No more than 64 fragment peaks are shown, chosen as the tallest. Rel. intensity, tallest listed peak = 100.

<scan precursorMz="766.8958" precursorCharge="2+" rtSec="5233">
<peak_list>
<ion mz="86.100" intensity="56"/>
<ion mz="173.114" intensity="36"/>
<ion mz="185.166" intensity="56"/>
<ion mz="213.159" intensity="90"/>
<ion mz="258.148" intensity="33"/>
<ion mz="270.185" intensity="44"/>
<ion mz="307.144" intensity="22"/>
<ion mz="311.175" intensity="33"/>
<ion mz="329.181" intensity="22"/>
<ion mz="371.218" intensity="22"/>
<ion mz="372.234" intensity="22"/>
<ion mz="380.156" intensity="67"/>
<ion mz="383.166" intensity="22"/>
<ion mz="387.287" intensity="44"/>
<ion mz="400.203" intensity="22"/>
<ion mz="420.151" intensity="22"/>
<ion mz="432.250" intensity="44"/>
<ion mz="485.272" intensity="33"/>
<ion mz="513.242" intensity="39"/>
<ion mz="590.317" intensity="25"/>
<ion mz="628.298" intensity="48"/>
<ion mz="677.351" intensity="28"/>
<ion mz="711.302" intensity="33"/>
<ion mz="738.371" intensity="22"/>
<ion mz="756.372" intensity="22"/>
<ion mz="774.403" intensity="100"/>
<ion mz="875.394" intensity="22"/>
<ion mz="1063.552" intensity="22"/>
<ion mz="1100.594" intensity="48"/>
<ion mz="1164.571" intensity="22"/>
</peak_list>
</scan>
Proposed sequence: IVGVTAAM(ox)PSGTGLDK, 90%
Chemical formula: C65H113N17O23S; Theoretical neutral mass: 1531.7916 Da; Mass error: -9.5 ppm; Species: Helicobacter pylori; Order taken from the database: I1-V2, T5-M8, G11-T12, G13-K16
Annotation: y8 774.403, b2 213.159, immonium L/I 86.100, a2 185.166, b3 270.185, y4 432.250, int(GVT) 258.148, y7 677.351, y6 590.317, y12 1164.571

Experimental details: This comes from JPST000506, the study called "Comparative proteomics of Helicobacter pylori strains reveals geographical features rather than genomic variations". Experimental condition: organism: Helicobacter pylori. Proteolytic enzyme: trypsin.